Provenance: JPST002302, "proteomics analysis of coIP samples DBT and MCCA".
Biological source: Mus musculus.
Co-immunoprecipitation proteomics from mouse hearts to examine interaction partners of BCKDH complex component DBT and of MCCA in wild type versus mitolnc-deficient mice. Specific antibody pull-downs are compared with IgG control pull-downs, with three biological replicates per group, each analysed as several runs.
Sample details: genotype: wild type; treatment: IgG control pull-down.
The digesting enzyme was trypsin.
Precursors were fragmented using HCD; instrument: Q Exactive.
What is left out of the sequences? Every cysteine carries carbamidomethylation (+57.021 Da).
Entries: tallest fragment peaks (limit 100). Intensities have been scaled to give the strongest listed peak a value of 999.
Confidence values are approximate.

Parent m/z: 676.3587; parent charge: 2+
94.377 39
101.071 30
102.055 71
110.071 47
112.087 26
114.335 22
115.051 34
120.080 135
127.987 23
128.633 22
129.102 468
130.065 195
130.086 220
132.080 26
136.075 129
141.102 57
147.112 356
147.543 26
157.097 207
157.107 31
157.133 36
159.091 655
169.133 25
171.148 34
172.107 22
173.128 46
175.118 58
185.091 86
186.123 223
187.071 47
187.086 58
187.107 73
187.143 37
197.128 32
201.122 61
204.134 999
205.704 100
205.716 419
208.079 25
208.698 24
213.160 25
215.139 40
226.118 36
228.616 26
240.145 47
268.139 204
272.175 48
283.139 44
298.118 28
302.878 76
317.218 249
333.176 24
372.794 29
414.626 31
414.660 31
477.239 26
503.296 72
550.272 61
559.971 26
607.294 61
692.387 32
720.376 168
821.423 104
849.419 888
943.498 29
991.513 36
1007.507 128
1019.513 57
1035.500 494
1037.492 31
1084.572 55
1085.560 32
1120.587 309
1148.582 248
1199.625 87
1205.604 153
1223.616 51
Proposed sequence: [Gln->pyro-Glu]-QRPGQGLEWIGK (99%)
PTMs: cyclisation to pyroglutamate on the N-terminus; Monoisotopic mass: 1350.7044 Da; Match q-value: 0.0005; Observed mass: 1350.703 Da; Residues the ladder does not order: Q1-R2, P3-Q5
Interpreted peaks: imm. Q at 101.071, imm. E at 102.055, imm. R-NH3 at 112.087, y1-H2O+ at 129.102, y1-NH3+ at 130.086, y1+ at 147.112, imm. W at 159.091, y2-H2O+ at 186.123, y2-NH3+ at 187.107, y2+ at 204.134, a2+ at 240.145, b2+ at 268.139, int(PGQ) at 283.139, y3+ at 317.218, y4+ at 503.296, b5+ at 550.272, b6+ at 607.294, a7+ at 692.387, b7+ at 720.376, a8+ at 821.423, b8+ at 849.419, a9+ at 1007.507, b9+ at 1035.500, y10+ at 1084.572, a10+ at 1120.587, b10+ at 1148.582, b11+ at 1205.604